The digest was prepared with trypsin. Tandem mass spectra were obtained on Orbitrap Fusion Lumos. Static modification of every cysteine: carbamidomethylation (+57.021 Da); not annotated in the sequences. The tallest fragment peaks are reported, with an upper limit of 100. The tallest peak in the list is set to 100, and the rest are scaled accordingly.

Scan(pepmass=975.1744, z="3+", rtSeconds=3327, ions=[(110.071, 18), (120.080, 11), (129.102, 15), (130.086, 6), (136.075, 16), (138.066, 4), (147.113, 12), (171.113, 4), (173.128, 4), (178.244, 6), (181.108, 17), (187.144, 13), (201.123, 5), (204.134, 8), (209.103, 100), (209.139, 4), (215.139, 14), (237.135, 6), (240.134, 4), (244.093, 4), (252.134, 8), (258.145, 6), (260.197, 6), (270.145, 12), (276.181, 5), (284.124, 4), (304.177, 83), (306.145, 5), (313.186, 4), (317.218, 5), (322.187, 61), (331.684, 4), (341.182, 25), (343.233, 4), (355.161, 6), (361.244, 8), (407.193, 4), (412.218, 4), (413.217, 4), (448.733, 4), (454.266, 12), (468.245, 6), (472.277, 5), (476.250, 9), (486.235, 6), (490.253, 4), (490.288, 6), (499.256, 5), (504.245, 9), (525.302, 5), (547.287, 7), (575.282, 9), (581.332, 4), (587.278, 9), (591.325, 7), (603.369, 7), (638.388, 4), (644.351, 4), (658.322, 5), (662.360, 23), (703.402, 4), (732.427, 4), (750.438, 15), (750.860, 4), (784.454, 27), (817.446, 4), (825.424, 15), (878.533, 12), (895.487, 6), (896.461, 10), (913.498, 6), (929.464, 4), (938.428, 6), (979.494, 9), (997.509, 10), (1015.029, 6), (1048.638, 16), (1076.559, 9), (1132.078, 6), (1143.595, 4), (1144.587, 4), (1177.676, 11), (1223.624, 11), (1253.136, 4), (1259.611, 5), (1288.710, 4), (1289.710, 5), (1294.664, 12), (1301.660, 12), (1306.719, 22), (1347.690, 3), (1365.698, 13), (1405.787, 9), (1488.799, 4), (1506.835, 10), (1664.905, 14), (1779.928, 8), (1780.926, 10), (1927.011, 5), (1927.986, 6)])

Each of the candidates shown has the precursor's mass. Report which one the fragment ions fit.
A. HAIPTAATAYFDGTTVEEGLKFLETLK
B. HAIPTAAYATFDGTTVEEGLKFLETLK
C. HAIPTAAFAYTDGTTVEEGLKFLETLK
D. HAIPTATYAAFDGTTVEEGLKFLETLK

Answer: B, HAIPTAAYATFDGTTVEEGLKFLETLK.

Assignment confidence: 99%
Annotation: {"imm(H)": 110.07, "imm(F)": 120.08, "y1-H2O": 129.10, "y1-NH3": 130.09, "imm(Y)": 136.08, "y1": 147.11, "int GL": 171.11, "int TV-CO": 173.13, "a2": 181.11, "int TV": 201.12, "b2": 209.10, "y4-NH3²⁺": 237.14, "int PTA-H2O": 252.13, "y2": 260.20, "int PTA": 270.15, "b3-H2O": 304.18, "int AAY": 306.15, "b3": 322.19, "b7²⁺": 331.68, "int PTAA": 341.18, "y3-H2O": 343.23, "y3": 361.24, "int TAAY": 407.19, "b8²⁺": 413.22, "b9²⁺": 448.73, "y4-H2O": 472.28, "b10-H2O²⁺": 490.25, "y4": 490.29, "b10²⁺": 499.26, "int PTAAY": 504.25, "int PTAAYA": 575.28, "b6": 591.33, "y5": 603.37, "b7-H2O": 644.35, "b7": 662.36, "y12²⁺": 703.40, "y6-H2O": 732.43, "y6": 750.44, "b15-H2O²⁺": 750.86, "b8": 825.42, "y7": 878.53, "b9": 896.46, "b10-H2O": 979.49, "b10": 997.51, "y9": 1048.64, "b11": 1144.59, "y10": 1177.68, "y23²⁺": 1253.14, "b12": 1259.61, "y11-H2O": 1288.71, "y11-H2O isotope": 1289.71, "y24²⁺": 1301.66, "y11": 1306.72, "y12": 1405.79, "y13": 1506.84, "y15": 1664.91, "y16": 1779.93, "y16 isotope": 1780.93, "y17": 1927.01}
Likely interfering peptide: TILSGIAAFYEPEQLIGK/2 at m/z 975.53, with y2 204.13, b2 215.14, y3 317.22, y7 784.45, y8 913.50, y9 1076.56, y10 1223.62, y11 1294.66, y12 1365.70